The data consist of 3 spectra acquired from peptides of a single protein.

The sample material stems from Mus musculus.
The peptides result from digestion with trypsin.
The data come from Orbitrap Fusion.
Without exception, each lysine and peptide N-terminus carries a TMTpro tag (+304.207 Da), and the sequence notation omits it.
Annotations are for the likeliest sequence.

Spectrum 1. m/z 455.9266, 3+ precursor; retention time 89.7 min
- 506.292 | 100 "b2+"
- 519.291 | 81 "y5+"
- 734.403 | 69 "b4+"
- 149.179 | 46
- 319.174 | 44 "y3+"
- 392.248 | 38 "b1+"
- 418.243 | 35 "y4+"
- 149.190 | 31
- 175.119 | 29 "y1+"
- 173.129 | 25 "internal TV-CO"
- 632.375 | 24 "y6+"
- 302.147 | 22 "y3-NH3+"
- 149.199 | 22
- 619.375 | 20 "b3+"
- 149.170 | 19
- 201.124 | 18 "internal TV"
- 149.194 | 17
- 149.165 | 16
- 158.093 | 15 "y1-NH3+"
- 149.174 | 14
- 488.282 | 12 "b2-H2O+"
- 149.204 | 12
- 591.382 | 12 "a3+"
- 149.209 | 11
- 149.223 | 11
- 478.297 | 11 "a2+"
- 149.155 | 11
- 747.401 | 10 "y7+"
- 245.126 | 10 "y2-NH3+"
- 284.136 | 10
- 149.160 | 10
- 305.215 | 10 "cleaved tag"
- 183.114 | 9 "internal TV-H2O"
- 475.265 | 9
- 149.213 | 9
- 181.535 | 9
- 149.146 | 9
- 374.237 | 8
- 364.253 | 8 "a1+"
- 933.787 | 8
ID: SNLDITVGSR [confident, 99%]

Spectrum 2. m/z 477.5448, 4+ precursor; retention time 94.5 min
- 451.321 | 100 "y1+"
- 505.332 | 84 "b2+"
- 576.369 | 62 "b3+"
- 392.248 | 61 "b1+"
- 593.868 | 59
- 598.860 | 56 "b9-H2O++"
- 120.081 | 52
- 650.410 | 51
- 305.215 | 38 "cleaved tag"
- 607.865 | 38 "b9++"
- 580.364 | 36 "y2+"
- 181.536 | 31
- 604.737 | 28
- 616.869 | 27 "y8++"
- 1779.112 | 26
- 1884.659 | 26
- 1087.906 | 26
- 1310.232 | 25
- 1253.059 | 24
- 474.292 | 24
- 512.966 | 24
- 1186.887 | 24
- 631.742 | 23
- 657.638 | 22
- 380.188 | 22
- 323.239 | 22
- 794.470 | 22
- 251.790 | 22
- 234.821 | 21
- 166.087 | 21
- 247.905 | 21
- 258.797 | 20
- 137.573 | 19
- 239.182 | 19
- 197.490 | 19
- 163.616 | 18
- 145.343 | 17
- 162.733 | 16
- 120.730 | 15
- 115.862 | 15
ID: SLAVQRPASLEK [confident, 99%]

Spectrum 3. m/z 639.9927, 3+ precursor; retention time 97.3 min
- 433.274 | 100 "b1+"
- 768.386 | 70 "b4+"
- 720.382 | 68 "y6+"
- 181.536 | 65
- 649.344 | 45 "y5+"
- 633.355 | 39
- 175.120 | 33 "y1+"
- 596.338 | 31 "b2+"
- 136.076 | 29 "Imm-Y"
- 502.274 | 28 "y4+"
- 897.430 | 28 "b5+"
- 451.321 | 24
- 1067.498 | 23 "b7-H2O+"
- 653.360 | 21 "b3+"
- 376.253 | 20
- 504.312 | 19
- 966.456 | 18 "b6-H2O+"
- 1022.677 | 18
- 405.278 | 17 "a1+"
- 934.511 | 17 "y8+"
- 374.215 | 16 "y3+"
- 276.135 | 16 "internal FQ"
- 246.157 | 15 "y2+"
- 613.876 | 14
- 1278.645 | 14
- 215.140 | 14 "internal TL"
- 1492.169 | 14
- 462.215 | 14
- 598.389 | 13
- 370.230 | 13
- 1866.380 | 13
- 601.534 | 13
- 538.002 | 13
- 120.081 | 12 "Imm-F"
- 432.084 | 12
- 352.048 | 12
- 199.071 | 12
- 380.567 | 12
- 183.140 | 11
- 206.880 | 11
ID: QYGDESTLAFQQAR [confident, 99%]

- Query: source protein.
  Phosphatidylinositol 4-kinase alpha (Pi4ka, E9Q3L2).